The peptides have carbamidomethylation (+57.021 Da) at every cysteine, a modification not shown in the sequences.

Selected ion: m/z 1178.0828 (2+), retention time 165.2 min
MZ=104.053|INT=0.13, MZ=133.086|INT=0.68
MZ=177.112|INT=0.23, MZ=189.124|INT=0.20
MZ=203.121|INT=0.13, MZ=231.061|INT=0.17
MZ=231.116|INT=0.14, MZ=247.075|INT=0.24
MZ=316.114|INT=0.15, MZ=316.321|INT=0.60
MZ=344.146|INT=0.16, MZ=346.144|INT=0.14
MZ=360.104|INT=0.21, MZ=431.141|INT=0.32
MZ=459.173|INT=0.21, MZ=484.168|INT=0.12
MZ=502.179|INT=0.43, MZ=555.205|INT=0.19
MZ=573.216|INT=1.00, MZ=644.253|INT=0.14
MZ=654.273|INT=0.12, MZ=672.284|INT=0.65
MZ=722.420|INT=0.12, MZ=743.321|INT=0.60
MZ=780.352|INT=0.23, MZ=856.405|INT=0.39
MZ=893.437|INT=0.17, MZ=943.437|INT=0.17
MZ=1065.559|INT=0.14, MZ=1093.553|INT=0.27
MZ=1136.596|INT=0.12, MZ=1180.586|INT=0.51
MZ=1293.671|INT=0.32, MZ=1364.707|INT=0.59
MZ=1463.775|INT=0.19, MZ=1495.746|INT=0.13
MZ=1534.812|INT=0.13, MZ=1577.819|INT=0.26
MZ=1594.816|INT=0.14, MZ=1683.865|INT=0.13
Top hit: DDEAAAVALSSLIHALDDLDMVA (highly likely)
Modifications: none; Monoisotopic mass: 2354.1312 Da; Bond coverage: 11 of 22; Source protein: X-ray repair cross-complementing protein 5 (XRCC5, P13010); Location: 369-391; Species: Homo sapiens; Precursor neutral mass: 2354.151 Da; Order not shown by the fragments: S11-L16, D17-M21, V22-A23
Peaks accounted for: {"189.124": "y2", "1683.865": "y16", "231.061": "b2", "360.104": "b3", "431.141": "b4", "502.179": "b5", "573.216": "b6", "672.284": "b7", "743.321": "b8", "856.405": "b9", "943.437": "b10", "1577.819": "b16", "1594.816": "y15-H2O", "484.168": "b5-H2O", "555.205": "b6-H2O", "654.273": "b7-H2O", "203.121": "int. MV-CO", "231.116": "int. MV", "247.075": "int. DM", "316.114": "int. DEA", "344.146": "int. LDD", "346.144": "int. DMV", "459.173": "int. DDLD", "104.053": "imm. M"}

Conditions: Sample species: Homo sapiens. Sample details: strain: SH-SY5Y; material: cells; genotype: tetracycline-inducible TrkA expression, induced; treatment: NGF with and without cycloheximide, unstimulated control (SILAC mix); method: Q Exactive, triple SILAC labelling; silac time points: 0 min, 120 min, 120 min with cycloheximide. Acquired with HCD fragmentation.